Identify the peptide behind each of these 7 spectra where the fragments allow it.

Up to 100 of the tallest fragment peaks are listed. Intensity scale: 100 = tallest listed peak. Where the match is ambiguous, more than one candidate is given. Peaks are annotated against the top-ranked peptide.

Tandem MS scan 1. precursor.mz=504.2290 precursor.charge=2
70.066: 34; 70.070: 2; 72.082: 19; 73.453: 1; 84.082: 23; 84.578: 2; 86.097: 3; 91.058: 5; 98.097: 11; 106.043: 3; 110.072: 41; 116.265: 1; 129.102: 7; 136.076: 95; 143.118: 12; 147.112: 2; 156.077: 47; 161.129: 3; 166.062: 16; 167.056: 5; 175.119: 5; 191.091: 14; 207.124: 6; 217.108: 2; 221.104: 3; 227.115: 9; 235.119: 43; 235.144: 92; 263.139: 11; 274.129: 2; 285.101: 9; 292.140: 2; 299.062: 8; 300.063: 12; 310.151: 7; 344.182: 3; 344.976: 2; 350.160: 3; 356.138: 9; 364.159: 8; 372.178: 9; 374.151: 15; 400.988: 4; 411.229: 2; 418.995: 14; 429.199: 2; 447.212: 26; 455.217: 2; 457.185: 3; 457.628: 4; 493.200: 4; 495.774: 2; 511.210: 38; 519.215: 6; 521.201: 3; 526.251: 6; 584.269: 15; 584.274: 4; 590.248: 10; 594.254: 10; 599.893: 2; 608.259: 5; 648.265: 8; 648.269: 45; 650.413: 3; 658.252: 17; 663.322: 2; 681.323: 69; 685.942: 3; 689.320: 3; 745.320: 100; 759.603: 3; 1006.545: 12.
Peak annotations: none made
Suggested sequence: no reliable match

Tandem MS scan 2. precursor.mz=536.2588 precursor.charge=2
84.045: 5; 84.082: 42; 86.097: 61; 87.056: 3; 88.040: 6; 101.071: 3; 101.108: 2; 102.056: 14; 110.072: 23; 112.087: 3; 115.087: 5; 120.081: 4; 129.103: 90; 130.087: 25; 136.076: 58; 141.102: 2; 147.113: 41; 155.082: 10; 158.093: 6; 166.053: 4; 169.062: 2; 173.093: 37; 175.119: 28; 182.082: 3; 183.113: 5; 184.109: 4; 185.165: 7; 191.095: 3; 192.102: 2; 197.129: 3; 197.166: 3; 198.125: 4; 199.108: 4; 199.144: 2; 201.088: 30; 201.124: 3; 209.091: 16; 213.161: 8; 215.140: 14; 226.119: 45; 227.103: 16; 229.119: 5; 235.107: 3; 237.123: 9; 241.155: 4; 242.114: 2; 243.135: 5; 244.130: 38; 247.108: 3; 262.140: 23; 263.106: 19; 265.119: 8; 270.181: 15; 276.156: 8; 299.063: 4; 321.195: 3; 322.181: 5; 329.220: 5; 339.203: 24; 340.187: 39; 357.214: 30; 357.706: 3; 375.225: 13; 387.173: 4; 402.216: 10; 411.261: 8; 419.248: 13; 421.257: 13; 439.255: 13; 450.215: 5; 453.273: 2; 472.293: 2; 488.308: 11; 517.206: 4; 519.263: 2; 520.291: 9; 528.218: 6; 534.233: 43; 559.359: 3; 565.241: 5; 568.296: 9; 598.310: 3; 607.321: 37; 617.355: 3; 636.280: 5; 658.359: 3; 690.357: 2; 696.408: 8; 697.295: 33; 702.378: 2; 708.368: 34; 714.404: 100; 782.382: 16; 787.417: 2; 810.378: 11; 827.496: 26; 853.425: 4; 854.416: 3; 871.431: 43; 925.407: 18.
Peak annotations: 175.119 -> y1 +R, 520.291 -> y4 +TPF, 607.321 -> y5 +S, 708.368 -> y6 +T, 871.431 -> y7 +Y, 201.088 -> b2 +AE, 158.093 -> y1-NH3, 402.216 -> y3-NH3, 690.357 -> y6-H2O, 853.425 -> y7-H2O, 173.093 -> a2, 84.045 -> immonium E-H2O, 102.056 -> immonium E, 112.087 -> immonium R-NH3, 120.081 -> immonium F, 136.076 -> immonium Y
Suggested sequence: AEYTSTPFR [95%]
Mods: none | Elemental formula: C48H70N12O16 | Error: -0.2 ppm | Cleavages seen: 5 of 8 | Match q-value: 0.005

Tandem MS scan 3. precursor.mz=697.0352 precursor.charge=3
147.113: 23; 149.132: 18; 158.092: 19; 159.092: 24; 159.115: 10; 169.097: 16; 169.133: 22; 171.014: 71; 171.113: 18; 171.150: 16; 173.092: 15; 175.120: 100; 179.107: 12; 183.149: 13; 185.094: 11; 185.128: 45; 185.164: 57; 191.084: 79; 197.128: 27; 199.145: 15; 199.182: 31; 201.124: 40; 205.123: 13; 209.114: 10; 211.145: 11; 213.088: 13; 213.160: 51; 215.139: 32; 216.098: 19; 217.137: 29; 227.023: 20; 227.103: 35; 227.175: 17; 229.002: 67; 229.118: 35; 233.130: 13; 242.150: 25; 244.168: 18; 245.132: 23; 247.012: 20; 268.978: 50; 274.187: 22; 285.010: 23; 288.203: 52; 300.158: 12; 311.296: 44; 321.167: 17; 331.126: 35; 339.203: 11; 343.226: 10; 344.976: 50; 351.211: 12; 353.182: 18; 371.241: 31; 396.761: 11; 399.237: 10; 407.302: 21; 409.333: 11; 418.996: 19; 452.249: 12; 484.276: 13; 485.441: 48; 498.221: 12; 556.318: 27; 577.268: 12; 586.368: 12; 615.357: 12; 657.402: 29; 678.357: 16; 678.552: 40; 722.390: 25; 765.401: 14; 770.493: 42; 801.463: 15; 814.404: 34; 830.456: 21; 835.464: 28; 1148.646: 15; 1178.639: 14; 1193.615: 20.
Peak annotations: none made
Suggested sequence: unassigned

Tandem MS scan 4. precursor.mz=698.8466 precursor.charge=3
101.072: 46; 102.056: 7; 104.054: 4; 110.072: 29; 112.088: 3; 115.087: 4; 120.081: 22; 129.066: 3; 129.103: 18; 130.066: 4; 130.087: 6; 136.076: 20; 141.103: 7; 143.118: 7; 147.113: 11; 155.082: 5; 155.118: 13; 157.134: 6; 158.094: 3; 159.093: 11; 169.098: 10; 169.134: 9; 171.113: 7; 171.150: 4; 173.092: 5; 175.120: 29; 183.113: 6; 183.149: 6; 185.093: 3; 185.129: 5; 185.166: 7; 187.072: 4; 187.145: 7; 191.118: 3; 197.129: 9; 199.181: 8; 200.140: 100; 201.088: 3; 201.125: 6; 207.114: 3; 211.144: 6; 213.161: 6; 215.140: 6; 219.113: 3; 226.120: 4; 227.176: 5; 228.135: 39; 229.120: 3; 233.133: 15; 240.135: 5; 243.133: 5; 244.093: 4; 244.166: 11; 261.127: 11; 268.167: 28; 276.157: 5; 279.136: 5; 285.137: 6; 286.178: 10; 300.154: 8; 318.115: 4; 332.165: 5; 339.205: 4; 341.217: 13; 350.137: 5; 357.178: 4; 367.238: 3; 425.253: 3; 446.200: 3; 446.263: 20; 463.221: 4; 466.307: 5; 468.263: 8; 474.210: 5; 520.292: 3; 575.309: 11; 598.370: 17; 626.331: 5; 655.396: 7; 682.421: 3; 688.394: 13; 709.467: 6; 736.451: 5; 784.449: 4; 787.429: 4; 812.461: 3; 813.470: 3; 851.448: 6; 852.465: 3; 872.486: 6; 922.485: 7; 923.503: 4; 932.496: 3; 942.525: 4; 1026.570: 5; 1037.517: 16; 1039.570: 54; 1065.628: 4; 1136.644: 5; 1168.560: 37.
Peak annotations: none made
Suggested sequence: none found

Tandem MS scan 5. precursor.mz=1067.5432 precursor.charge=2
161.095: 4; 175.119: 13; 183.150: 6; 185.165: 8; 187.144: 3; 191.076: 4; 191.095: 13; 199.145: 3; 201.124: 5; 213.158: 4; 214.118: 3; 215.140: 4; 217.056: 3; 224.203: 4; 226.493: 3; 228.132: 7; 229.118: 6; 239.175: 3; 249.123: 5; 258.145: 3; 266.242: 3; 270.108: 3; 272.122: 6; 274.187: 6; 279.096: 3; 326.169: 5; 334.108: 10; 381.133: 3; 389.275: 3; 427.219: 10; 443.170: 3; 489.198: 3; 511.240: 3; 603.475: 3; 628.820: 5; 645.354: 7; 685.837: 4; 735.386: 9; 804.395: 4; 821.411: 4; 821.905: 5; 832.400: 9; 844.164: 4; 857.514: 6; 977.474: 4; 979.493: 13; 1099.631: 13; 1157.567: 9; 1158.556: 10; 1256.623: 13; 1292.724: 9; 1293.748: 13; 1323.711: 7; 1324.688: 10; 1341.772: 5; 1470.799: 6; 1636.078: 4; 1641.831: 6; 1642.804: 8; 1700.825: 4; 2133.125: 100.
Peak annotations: none made
Suggested sequence: unassigned

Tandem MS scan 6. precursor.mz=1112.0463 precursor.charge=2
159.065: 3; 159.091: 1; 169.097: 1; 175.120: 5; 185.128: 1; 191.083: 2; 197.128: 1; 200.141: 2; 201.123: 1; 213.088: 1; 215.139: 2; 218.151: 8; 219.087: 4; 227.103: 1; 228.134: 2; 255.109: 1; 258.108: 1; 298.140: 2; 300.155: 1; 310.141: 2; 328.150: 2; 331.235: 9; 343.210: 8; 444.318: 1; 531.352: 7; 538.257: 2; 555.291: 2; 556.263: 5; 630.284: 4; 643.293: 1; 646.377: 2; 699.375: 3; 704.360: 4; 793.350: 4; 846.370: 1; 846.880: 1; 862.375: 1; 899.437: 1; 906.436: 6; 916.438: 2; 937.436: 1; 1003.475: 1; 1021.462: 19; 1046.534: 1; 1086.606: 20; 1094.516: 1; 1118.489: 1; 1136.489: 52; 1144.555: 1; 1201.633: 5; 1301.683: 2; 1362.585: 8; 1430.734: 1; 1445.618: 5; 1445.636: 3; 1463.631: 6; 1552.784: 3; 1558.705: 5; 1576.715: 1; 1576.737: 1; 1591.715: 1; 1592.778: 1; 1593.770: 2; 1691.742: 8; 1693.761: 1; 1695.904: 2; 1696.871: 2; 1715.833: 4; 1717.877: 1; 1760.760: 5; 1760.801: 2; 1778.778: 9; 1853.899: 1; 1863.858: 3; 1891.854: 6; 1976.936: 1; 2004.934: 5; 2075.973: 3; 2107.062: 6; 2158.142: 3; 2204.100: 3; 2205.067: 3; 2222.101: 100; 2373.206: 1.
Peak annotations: none made
Suggested sequence: unidentified

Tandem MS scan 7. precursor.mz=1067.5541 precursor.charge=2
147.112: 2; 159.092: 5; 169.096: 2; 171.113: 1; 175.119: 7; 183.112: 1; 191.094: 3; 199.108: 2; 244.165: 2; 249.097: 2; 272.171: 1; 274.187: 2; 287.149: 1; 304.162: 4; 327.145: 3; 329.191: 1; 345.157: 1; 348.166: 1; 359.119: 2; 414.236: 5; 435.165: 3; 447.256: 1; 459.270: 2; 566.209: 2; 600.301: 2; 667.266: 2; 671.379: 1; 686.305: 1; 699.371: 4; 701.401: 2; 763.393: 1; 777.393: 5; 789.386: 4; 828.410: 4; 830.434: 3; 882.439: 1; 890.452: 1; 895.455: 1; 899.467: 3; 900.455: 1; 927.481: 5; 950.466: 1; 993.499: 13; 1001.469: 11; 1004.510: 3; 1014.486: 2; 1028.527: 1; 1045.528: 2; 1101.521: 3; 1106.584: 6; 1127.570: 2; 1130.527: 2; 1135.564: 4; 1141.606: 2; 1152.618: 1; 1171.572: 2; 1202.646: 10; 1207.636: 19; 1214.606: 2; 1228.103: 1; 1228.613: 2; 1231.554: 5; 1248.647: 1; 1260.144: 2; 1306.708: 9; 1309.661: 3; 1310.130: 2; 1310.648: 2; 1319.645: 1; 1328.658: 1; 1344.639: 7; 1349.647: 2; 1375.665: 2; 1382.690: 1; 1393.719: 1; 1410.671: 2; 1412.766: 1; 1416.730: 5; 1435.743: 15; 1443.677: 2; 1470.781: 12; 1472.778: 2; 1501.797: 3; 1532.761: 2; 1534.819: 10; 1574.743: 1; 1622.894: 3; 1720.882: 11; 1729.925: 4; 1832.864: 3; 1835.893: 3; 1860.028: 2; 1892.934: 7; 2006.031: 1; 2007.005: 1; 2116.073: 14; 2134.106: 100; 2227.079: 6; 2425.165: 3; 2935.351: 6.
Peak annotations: 175.119 -> y1 +R, 763.393 -> y7, 1135.564 -> y11, 1248.647 -> y12 +L, 1416.730 -> y14 +PA, 1729.925 -> y17 +VTL, 1472.778 -> b15, 2134.106 -> precursor
Suggested sequence: M[+15.9949]AVSVTLPALGESVTEGTVTR [50%]

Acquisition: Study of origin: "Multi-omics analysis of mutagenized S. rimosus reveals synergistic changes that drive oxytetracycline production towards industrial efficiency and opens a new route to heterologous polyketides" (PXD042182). Source organism: Streptomyces rimosus subsp. rimosus. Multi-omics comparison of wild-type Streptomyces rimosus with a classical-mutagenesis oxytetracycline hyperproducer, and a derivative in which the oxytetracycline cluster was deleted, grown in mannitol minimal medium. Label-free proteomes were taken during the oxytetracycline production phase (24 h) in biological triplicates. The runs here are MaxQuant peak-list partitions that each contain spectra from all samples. The digestion used trypsin. Acquisition instrument: Q Exactive HF. Peaks come from MaxQuant's processed lists, in which most multiply charged fragments are given as 1+.